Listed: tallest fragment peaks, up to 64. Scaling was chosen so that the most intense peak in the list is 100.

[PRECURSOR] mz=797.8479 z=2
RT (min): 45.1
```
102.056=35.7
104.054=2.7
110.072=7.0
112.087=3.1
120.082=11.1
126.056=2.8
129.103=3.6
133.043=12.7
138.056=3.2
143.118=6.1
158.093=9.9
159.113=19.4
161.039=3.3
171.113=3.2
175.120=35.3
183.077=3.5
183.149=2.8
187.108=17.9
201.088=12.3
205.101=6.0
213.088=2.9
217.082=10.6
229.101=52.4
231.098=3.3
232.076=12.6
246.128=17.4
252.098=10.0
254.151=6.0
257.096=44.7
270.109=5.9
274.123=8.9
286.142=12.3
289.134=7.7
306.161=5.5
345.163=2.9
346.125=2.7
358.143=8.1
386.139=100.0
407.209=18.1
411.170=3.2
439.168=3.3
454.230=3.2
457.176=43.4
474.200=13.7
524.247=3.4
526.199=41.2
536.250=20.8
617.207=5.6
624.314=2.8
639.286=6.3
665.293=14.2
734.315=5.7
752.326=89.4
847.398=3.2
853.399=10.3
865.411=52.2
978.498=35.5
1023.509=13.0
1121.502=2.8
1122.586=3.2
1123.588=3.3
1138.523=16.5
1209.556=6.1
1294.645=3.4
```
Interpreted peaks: 175.120 -> y1, 306.161 -> y2, 407.209 -> y3, 536.250 -> y4, 665.293 -> y5, 752.326 -> y6, 865.411 -> y7, 978.498 -> y8, 1138.523 -> y9, 1209.556 -> y10, 257.096 -> b2, 386.139 -> b3, 457.176 -> b4, 617.207 -> b5, 158.093 -> y1-NH3, 289.134 -> y2-NH3, 734.315 -> y6-H2O, 847.398 -> y7-H2O, 1121.502 -> y9-NH3, 439.168 -> b4-H2O, 229.101 -> a2, 358.143 -> a3, 183.077 -> int. EA-H2O, 201.088 -> int. EA, 213.088 -> int. ET-H2O, 217.082 -> int. SE, 231.098 -> int. ET, 232.076 -> int. AC(cam), 246.128 -> int. C(cam)L-CO, 274.123 -> int. C(cam)L, 345.163 -> int. AC(cam)L, 346.125 -> int. SEE, 474.200 -> int. LEAC(cam), 102.056 -> immonium E, 104.054 -> immonium M, 112.087 -> immonium R-NH3, 133.043 -> immonium C(cam)
Sequence: C(pyrocam)LEAC(cam)LISEETMR
Estimated confidence: favoured
Also possible: nothing close

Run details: Enzyme: trypsin. Spectra were acquired by HCD fragmentation; the instrument was Q Exactive.